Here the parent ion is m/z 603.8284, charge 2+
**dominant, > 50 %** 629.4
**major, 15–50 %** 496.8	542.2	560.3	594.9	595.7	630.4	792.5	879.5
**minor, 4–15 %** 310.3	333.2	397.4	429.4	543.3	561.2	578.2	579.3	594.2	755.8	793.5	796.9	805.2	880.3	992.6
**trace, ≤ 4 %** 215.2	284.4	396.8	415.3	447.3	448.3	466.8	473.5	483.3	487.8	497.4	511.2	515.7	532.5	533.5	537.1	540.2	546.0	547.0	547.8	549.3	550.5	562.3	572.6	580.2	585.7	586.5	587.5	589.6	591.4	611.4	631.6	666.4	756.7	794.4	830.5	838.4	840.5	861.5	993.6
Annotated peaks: 333.2 (y3 +TGR) | 629.4 (y6 +PAQ) | 792.5 (y7 +Y) | 396.8 (y7^2) | 879.5 (y8 +S) | 992.6 (y9 +I) | 496.8 (y9^2) | 415.3 (b4) | 578.2 (b5 +Y) | 861.5 (y8-H2O) | 310.3 (b3-H2O) | 560.3 (b5-H2O) | 550.5 (a5) | 594.9 (parent-H2O^2) | 595.7 (parent-NH3^2) | 561.2 (b5-H2O isotope) | 579.3 (b5 isotope) | 630.4 (y6 isotope) | 793.5 (y7 isotope) | 993.6 (y9 isotope)
Best match: LTISYPAQTGR (99%)
Modified residues: none | Error: +1.5 ppm | Share of listed intensity explained: 67% | Backbone bonds with an ion: 5 of 10 | Residues the ladder does not order: L1-T2, P6-Q8, T9-R11

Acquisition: The sample derives from Serendipita vermifera MAFF 305830. The digestion used trypsin. The fragment scans are low resolution (about ±0.5 m/z).